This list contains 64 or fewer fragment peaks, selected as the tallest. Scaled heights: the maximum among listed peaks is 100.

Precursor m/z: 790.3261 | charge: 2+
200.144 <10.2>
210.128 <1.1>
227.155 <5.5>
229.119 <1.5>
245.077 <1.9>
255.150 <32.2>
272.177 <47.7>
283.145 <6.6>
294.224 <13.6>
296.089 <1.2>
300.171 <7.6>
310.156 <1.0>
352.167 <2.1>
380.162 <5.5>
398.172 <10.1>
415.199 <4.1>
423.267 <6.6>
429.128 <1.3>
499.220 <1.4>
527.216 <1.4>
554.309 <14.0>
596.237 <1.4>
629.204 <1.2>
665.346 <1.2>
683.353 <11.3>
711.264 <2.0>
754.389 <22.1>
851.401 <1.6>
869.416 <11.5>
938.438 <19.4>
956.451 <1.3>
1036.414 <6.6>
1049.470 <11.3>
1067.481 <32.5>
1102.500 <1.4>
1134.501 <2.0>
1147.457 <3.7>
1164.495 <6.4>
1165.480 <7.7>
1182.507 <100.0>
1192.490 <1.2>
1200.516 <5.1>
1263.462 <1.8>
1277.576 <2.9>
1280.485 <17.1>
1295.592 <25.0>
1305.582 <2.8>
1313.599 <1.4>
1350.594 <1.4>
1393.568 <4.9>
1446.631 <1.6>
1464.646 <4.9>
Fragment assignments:
ion	m/z
y2+ +LR[+6.0201]	294.224
y3+ +E	423.267
y4+ +M	554.309
y5+ +E	683.353
y6+ +A	754.389
y7+ +D	869.416
y8+ +S[+79.9663]	1036.414
y10+ +DE	1280.485
y11+ +L	1393.568
b2+ +WL	300.171
b3+ +D	415.199
y5-H2O+	665.346
y7-H2O+	851.401
y8-H3PO4+	938.438
y9-H3PO4+	1067.481
y9-H2O+	1147.457
y10-H3PO4+	1182.507
y10-NH3+	1263.462
y11-H3PO4+	1295.592
a2+	272.177
internal-LD	229.119
internal-DE	245.077
Likeliest peptide: WLDES[+79.9663]DAEMELR[+6.0201]
Match probability: 99%
Modifications: phosphorylation on S5 and a heavy SILAC label on R12 | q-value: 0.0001 | From protein: Very-long-chain (3R)-3-hydroxyacyl-CoA dehydratase 3 (HACD3, Q9P035) | Location: 110-121 | Species: Homo sapiens

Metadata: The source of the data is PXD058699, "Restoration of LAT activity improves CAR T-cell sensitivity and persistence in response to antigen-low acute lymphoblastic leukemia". The sample analysed here came from Homo sapiens. Proteolysis was carried out with trypsin. Instrument used: Q Exactive HF-X. Note that fragments of known charge are reported as if singly charged.